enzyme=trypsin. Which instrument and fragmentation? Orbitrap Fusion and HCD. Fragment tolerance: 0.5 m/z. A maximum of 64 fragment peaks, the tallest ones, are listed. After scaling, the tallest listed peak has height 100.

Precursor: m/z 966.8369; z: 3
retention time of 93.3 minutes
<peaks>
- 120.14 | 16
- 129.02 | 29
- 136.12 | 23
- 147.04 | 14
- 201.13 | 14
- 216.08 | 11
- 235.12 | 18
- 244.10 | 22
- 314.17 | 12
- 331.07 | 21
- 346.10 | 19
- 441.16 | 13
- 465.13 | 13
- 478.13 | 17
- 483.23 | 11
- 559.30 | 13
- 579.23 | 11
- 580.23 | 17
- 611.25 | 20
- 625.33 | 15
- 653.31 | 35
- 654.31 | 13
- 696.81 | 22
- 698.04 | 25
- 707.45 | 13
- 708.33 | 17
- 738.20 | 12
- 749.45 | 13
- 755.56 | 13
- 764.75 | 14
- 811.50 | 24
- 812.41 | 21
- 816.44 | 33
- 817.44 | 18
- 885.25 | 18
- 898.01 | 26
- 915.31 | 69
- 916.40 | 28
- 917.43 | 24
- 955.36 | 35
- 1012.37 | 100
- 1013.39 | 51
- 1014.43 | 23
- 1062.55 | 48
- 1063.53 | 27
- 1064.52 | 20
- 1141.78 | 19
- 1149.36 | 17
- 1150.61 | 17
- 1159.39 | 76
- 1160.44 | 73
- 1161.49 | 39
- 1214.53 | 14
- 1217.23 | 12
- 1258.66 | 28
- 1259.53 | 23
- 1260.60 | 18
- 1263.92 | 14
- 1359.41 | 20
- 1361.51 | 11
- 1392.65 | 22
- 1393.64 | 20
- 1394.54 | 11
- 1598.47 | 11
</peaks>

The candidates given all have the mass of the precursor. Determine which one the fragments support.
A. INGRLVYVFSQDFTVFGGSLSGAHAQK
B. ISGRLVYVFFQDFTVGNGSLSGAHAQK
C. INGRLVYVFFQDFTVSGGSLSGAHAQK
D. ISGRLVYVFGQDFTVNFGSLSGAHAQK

It's A: INGRLVYVFSQDFTVFGGSLSGAHAQK. A count of matched b and y ions gives 22 for A, 13 for B, 16 for C and 12 for D.

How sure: 99%
Ion assignments: [(120.14, "F immonium"), (129.02, "y1-H2O"), (136.12, "Y immonium"), (147.04, "y1"), (346.10, "y3"), (441.16, "b4"), (465.13, "y4-H2O"), (478.13, "y10^2+"), (483.23, "y4"), (580.23, "y12^2+"), (611.25, "y6"), (625.33, "a6"), (653.31, "b6"), (654.31, "b6 iso1"), (696.81, "b12^2+"), (698.04, "y7"), (749.45, "y21^3+"), (811.50, "y16^2+ or y8"), (816.44, "b7"), (817.44, "b7 iso1"), (915.31, "b8"), (916.40, "b8 iso1"), (955.36, "y10"), (1012.37, "y11"), (1013.39, "y11 iso1"), (1062.55, "b9"), (1063.53, "b9 iso1"), (1149.36, "b10"), (1159.39, "y12"), (1258.66, "y13"), (1259.53, "y13 iso1"), (1359.41, "y14"), (1392.65, "b12"), (1393.64, "b12 iso1")]